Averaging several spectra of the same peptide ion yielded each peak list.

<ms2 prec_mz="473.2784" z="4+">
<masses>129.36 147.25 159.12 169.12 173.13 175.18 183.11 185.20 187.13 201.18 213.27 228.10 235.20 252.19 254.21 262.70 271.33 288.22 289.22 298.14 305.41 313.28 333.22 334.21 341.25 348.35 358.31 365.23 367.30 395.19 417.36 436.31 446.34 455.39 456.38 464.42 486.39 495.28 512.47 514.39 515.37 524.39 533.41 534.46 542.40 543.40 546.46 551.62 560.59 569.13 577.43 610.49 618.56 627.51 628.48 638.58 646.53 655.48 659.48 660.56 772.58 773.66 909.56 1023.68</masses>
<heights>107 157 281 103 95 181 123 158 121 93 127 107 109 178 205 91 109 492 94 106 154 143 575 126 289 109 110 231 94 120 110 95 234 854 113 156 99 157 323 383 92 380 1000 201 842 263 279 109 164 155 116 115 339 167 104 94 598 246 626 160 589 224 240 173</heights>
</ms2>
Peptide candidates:
#1 RAINSLVLNHLIEELR (confidence 99%)
Theoretical neutral mass: 1889.0847 Da
Share of listed intensity explained: 51%
Bonds covered: 13 of 15
What each peak is: 175.18 y_1, 288.22 y_2, 417.36 y_3, 546.46 y_4, 659.48 y_5, 772.58 y_6, 909.56 y_7, 1023.68 y_8, 512.47 y_8++, 569.13 y_9++, 618.56 y_10++, 341.25 b_3, 455.39 b_4, 542.40 b_5, 655.48 b_6, 524.39 b_5-H2O, 313.28 a_3, 514.39 a_5, 627.51 a_6, 456.38 b_4 iso1, 543.40 b_5 iso1, 660.56 y_5 iso1, 773.66 y_6 iso1

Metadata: Species: Zea mays. The method of fragmentation was HCD. Fragment masses are of low resolution, good to about 0.5 m/z.